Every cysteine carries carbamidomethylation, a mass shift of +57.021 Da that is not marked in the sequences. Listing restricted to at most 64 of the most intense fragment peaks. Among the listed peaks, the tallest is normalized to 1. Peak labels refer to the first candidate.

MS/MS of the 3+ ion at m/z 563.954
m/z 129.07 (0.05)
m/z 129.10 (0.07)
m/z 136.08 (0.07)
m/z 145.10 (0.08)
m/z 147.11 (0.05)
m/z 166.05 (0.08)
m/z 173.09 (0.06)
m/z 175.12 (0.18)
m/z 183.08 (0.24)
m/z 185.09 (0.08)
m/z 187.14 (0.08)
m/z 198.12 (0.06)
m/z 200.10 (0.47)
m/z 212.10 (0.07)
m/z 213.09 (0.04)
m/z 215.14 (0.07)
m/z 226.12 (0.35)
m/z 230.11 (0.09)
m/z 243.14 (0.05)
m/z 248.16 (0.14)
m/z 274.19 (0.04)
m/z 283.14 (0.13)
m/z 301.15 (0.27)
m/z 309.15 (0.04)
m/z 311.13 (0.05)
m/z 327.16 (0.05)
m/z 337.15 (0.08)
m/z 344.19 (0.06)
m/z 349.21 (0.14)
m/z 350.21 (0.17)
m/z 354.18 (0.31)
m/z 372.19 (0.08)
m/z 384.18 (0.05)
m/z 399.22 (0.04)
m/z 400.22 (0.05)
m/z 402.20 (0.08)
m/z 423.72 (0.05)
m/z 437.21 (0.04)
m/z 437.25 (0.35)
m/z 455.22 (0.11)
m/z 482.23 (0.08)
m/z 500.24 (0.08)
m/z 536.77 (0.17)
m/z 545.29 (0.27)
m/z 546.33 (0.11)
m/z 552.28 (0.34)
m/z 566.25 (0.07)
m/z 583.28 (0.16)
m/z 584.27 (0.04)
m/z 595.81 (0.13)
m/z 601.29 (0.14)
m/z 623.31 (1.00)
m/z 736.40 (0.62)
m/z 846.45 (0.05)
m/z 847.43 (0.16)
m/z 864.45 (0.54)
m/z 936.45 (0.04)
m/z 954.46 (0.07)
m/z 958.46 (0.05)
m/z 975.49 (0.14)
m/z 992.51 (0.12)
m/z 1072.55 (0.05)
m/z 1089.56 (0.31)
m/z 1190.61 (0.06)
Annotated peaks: imm Y = 136.08, internal TA-CO = 145.10, internal TA = 173.09, y(1)+ = 175.12, b(2)-NH3+ = 183.08, internal PQ-CO = 198.12, b(2)+ = 200.10, internal QT-H2O = 212.10, internal PQ = 226.12, internal QT = 230.11, y(2)+ = 274.19, b(3)-H2O+ = 283.14, b(3)+ = 301.15, internal QTP-H2O = 309.15, internal QTP = 327.16, a(4)+ = 344.19, b(4)-H2O+ = 354.18, b(4)+ = 372.19, internal TAQT = 402.20, y(7)-H2O++ = 423.72, y(3)+ = 437.25, internal QTPQ = 455.22, b(5)-H2O+ = 482.23, b(5)+ = 500.24, y(9)-NH3++ = 536.77, y(9)++ = 545.29, y(4)+ = 552.28, b(6)-H2O+ = 583.28, y(10)++ = 595.81, b(6)+ = 601.29, y(5)+ = 623.31, y(6)+ = 736.40, y(7)-H2O+ = 846.45, y(7)-NH3+ = 847.43, y(7)+ = 864.45, b(9)-H2O+ = 936.45, b(9)+ = 954.46, y(8)-NH3+ = 975.49, y(8)+ = 992.51, y(9)-NH3+ = 1072.55, y(9)+ = 1089.56, y(10)+ = 1190.61
Ranked matches:
- AQTAQTPQQLADYVR, probability 0.99
Mods: none
Share of listed intensity explained: 83%
Backbone bonds with an ion: 13 of 14
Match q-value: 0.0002
From protein: Glycosyl transferase family 2 (NVIE_000880, A0A060HBW5)
Location: 569-583

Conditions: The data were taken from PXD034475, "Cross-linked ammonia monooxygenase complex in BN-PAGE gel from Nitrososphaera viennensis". Source organism: Nitrososphaera viennensis EN76. The study investigates the subunit composition and structure of the archaeal ammonia monooxygenase (AMO) complex. This dataset holds the in-gel DSSO cross-linking of the AMO band cut from a blue-native PAGE gel of Nitrososphaera viennensis membrane extracts, one sample measured with and without FAIMS at several compensation voltages. The proteins underwent trypsin digestion. Mass spectrometer: Q Exactive HF. Fragmentation method: HCD.